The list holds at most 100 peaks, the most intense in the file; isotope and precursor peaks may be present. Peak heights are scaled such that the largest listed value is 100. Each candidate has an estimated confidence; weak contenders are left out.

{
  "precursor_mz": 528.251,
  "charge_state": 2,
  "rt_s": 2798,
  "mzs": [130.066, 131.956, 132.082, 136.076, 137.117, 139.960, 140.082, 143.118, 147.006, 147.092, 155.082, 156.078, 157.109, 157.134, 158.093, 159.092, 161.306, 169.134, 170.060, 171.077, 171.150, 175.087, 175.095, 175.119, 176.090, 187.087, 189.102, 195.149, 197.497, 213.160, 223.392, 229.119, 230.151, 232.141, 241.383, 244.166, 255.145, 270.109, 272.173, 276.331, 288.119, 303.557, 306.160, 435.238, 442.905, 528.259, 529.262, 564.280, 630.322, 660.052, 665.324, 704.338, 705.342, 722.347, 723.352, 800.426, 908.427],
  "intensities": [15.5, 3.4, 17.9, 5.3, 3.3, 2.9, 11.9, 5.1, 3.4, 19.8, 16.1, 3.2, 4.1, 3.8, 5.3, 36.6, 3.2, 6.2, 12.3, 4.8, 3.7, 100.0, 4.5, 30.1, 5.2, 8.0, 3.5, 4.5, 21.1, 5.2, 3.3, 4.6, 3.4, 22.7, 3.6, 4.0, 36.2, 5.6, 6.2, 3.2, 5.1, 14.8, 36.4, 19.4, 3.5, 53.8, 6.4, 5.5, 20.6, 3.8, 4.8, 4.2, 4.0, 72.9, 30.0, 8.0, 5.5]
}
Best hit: FWGTEYPR (prob. 99%)
Calculated mass: 1054.4872 Da
Bond coverage: 7 of 7
Protein: Phosphate regulating endopeptidase X-linked (PHEX, F6ZQA0)
Protein positions: 560-567
Precursor neutral mass: 1054.487 Da
Termini: one end was not made by the enzyme
Stretches of unproven order: none
Labelled peaks:
| m/z | ion |
|---|---|
| 136.076 | imm Y |
| 157.109 | y1-H2O+ |
| 158.093 | y1-NH3+ |
| 159.092 | imm W |
| 175.119 | y1+ |
| 255.145 | y2-NH3+ |
| 270.109 | int(GTE-H2O) |
| 272.173 | y2+ |
| 288.119 | int(GTE) |
| 306.160 | a2+ |
| 435.238 | y3+ |
| 564.280 | y4+ |
| 665.324 | y5+ |
| 704.338 | y6-H2O+ |
| 722.347 | y6+ |
| 723.352 | y6+ iso1 |
| 908.427 | y7+ |

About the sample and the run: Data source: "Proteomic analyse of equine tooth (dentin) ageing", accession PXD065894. The sample was sourced from Equus caballus. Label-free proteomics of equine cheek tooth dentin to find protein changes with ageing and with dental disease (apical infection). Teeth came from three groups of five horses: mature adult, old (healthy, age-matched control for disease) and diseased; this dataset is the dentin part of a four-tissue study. Conditions of this sample: material: dentin. Proteolytic enzyme: trypsin. Instrument of acquisition: Q Exactive HF.